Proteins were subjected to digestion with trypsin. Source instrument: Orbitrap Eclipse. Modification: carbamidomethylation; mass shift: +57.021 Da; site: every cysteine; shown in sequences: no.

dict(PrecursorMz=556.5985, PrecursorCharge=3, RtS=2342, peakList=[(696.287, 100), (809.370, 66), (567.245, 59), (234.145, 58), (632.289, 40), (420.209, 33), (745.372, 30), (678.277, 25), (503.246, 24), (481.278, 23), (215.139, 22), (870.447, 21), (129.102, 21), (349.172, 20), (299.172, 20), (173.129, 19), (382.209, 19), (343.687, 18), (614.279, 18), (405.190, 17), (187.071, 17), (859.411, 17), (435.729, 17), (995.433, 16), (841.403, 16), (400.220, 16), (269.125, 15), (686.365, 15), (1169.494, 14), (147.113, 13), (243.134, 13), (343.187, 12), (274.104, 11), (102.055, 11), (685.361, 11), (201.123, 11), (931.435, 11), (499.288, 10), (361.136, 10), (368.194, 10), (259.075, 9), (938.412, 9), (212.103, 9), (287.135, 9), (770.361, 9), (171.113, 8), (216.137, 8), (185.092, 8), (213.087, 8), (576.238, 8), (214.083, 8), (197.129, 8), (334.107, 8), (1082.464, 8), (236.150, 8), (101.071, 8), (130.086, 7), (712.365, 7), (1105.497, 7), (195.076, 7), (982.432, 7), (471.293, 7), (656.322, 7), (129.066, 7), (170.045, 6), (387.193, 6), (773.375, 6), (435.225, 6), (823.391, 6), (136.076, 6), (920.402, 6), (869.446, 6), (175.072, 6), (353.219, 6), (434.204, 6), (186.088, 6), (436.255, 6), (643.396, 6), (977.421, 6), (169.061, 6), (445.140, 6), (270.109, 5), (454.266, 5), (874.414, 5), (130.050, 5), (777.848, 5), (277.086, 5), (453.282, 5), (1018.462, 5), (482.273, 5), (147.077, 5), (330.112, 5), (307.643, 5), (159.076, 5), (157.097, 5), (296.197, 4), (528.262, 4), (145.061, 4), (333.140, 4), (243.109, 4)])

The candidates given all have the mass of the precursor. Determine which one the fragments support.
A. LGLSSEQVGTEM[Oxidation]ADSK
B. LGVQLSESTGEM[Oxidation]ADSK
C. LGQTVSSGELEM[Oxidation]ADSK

C - LGQTVSSGELEM[Oxidation]ADSK.

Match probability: 99%
What each peak is:
mz,ion
101.071,imm. Q
102.055,imm. E
129.102,y1-H2O
130.086,y1-NH3
145.061,internal-SG
147.077,internal-SS-CO
147.113,y1
159.076,internal-GE-CO
169.061,internal-GE-H2O
171.113,b2
173.129,internal-TV-CO
175.072,internal-SS
186.088,internal-GQ
187.071,internal-GE
201.123,internal-TV
215.139,internal-EL-CO
216.137,y2-H2O
234.145,y2
243.134,internal-EL
259.075,internal-EM[Oxidation]-H2O
269.125,internal-GQT-H2O
274.104,internal-SGE
277.086,internal-EM[Oxidation]
287.135,internal-GQT
299.172,b3
334.107,internal-M[Oxidation]AD
349.172,y3
361.136,internal-SSGE
382.209,b4-H2O
400.220,b4
405.190,y7++
420.209,y4
471.293,a5
481.278,b5-H2O
499.288,b5
503.246,y5-CH4SO
567.245,y5
632.289,y6-CH4SO
656.322,b7-NH3
678.277,y6-H2O
696.287,y6
712.365,b8-H2O
745.372,y7-CH4SO
777.848,y15++
809.370,y7
841.403,b9-H2O
859.411,b9
874.414,y8-CH4SO
920.402,y8-H2O
931.435,y9-CH4SO
938.412,y8
977.421,y9-H2O
995.433,y9
1018.462,y10-CH4SO
1082.464,y10
1105.497,y11-CH4SO
1169.494,y11